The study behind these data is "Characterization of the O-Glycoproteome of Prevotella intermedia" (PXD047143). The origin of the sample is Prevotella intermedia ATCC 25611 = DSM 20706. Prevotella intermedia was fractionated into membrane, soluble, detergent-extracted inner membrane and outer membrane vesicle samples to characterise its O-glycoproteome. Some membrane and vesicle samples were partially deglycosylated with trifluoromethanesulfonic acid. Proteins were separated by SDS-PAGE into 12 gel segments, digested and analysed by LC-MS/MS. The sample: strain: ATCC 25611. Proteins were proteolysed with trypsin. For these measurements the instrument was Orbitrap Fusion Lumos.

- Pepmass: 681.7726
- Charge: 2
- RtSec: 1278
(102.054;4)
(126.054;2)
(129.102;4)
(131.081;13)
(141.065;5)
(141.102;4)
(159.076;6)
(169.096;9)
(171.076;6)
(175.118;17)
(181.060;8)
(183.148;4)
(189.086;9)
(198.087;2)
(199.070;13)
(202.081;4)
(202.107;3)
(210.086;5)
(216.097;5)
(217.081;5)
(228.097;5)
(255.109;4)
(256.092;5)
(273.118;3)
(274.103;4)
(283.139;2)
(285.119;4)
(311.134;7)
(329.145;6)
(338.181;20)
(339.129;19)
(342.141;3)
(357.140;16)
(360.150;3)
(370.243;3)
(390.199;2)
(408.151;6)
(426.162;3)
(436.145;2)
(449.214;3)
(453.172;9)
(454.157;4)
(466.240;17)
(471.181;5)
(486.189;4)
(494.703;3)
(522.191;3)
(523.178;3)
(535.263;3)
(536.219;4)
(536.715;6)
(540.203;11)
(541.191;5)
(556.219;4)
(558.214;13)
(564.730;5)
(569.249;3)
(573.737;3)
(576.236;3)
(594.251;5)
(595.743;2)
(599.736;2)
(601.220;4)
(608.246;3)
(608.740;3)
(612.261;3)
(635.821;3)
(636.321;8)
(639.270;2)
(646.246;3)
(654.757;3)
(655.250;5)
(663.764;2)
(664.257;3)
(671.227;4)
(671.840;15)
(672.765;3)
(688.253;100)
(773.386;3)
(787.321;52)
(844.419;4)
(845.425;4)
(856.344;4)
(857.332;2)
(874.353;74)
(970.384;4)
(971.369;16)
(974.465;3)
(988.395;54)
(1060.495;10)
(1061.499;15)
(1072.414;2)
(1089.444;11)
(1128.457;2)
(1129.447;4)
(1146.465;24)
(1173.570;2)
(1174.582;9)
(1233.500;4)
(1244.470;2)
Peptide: ESGTNSVC[Cysteinyl]QYR
Match probability: 0.90
Calculated monoisotopic mass: 1361.5340 Da | Share of listed intensity explained: 68% | Neutral mass: 1361.531 Da
Fragment matches:
175.118: y_1
338.181: y_2
466.240: y_3
688.253: y_4
787.321: y_5
874.353: y_6
988.395: y_7
494.703: y_7(2+)
1089.444: y_8
1146.465: y_9
573.737: y_9(2+)
1233.500: y_10
217.081: b_2
274.103: b_3
449.214: y_3-NH3
671.227: y_4-NH3
856.344: y_6-H2O
857.332: y_6-NH3
970.384: y_7-H2O
971.369: y_7-NH3
486.189: y_7-NH3(2+)
1072.414: y_8-NH3
536.219: y_8-H2O(2+)
536.715: y_8-NH3(2+)
1128.457: y_9-H2O
1129.447: y_9-NH3
564.730: y_9-H2O(2+)
608.246: y_10-H2O(2+)
608.740: y_10-NH3(2+)
199.070: b_2-H2O
256.092: b_3-H2O
357.140: b_4-H2O
471.181: b_5-H2O
558.214: b_6-H2O
102.054: a_1
189.086: a_2
672.765: prec-H2O(2+)
131.081: GT-CO internal
141.065: GT-H2O internal
159.076: GT internal
198.087: TN-H2O internal
202.081: NS internal
216.097: TN internal
255.109: GTN-H2O internal
273.118: GTN internal
360.150: SGTN internal